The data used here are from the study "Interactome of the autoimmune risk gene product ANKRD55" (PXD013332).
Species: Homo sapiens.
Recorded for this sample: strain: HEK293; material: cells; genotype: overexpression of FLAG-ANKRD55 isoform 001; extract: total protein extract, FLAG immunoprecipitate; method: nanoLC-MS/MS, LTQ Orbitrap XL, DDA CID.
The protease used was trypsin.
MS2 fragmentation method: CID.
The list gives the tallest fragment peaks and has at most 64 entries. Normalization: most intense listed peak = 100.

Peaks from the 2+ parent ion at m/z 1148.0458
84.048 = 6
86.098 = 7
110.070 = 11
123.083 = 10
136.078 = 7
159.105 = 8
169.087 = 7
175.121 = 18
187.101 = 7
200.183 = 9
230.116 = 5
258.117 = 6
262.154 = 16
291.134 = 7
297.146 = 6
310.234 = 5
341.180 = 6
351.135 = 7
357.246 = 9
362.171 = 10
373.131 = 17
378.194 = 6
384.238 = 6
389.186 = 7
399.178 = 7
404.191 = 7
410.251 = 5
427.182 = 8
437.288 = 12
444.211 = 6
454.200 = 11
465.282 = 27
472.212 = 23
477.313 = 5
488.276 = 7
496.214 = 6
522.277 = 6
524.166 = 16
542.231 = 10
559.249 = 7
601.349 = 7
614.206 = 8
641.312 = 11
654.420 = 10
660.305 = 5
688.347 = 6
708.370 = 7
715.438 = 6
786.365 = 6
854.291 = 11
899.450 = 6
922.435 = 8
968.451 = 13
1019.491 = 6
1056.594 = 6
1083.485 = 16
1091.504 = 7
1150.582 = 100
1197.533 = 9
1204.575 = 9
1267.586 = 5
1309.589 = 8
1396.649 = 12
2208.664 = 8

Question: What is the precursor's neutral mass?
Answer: Evaluating 2 × (m/z − 1.00728) gives 2294.077 Da.

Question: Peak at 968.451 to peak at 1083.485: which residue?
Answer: With a residue mass of 115.027, aspartate (D) matches the gap of 115.034.

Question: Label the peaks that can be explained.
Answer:
472.212 → b(4)
175.121 → y(1)
373.131 → b(3)
1083.485 → y(9)
262.154 → y(2)
968.451 → y(8)
1396.649 → y(12)
454.200 → b(4)-H2O
86.098 → L/I immonium
444.211 → a(4)
899.450 → b(8)
522.277 → y(4)
1019.491 → y(18)++
786.365 → b(7)
230.116 → a(2)
1267.586 → y(11)

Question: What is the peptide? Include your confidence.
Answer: QEDVSVQLEALDIM(+15.99)ADM(+15.99)LSR
ID confidence: 98%

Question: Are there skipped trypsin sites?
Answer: There are none.

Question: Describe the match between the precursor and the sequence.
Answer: Referenced to the computed m/z of 1148.0458, the error is 0.0 ppm.

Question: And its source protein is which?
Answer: Cullin-associated NEDD8-dissociated protein 1 (CAND1, Q86VP6), residues 145 to 164.